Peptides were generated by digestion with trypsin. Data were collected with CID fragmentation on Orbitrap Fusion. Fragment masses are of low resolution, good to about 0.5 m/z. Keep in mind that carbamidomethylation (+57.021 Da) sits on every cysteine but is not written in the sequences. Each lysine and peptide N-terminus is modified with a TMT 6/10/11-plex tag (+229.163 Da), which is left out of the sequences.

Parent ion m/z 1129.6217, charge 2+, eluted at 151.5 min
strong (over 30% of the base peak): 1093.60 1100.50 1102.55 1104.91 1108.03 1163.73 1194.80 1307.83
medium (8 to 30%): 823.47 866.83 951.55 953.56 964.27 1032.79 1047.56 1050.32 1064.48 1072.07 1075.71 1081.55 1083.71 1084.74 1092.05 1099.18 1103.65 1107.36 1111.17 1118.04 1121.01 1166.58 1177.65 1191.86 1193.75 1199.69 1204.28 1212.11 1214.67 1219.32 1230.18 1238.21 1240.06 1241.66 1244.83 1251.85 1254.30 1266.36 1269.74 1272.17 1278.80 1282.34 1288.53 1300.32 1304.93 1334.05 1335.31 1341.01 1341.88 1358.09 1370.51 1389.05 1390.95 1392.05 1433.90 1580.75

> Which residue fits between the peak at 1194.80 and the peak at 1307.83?
The match is leucine or isoleucine (L/I): gap 113.03, residue mass 113.08.

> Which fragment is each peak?
823.47 is y7; 951.55 is y8; 1177.65 is y10; 1433.90 is y12; 1580.75 is y13; 953.56 is b6; 1081.55 is b7; 1194.80 is b8; 1307.83 is b9; 1064.48 is y9 or b7-NH3

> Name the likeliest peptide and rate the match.
TFSLFQQLIQSSFVVER [99%]

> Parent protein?
Signal transducer and activator of transcription 1-alpha/beta (STAT1, P42224), residues 305 to 321.